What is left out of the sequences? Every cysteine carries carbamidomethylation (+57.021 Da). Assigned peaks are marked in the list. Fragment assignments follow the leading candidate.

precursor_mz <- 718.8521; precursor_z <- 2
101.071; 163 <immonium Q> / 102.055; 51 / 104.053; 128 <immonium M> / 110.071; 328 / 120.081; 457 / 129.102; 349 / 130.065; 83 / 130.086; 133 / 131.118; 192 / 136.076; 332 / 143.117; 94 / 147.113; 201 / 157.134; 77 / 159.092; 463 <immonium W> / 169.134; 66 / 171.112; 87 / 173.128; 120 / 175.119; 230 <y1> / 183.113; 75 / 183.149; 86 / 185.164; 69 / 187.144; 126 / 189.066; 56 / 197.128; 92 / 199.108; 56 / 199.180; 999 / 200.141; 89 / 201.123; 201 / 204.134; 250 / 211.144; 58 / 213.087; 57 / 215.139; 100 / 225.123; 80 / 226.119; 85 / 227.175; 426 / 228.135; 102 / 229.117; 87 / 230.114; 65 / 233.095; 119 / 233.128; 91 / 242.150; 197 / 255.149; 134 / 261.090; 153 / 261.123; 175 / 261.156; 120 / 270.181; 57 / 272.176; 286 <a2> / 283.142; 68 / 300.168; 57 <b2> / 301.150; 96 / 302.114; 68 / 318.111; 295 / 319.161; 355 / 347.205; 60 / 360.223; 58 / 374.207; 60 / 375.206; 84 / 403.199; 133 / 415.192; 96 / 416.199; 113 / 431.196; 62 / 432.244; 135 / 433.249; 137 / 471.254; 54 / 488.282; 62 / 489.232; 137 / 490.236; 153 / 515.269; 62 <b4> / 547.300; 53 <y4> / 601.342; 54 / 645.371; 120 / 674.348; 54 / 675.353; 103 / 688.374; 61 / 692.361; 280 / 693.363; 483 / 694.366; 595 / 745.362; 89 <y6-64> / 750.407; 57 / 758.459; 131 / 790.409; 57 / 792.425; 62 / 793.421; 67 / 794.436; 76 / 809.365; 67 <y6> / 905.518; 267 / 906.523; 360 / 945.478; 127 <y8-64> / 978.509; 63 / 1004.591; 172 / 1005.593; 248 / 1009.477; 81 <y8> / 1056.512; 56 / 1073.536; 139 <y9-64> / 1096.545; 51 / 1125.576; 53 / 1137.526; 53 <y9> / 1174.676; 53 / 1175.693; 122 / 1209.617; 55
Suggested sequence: WIQSIM[+15.9949]DMLQR
Confidence: 85%
Alternatives: n/a
Modified residues: oxidation on M6 | Chemical formula: C62H101N17O18S2 | Theoretical neutral mass: 1435.6952 Da | Cleavages seen: 6 of 10 | Species: Homo sapiens | Neutral mass: 1435.690 Da | Residues whose order the peaks leave open: W1-I2, M6-D7, M8-Q10

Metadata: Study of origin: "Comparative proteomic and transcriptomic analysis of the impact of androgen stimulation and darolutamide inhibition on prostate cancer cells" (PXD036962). The biological source of the sample is Homo sapiens. Experimental condition: strain: VCaP; material: prostate cancer cell line. Protease: trypsin. Spectra were recorded on Q Exactive Plus using HCD fragmentation.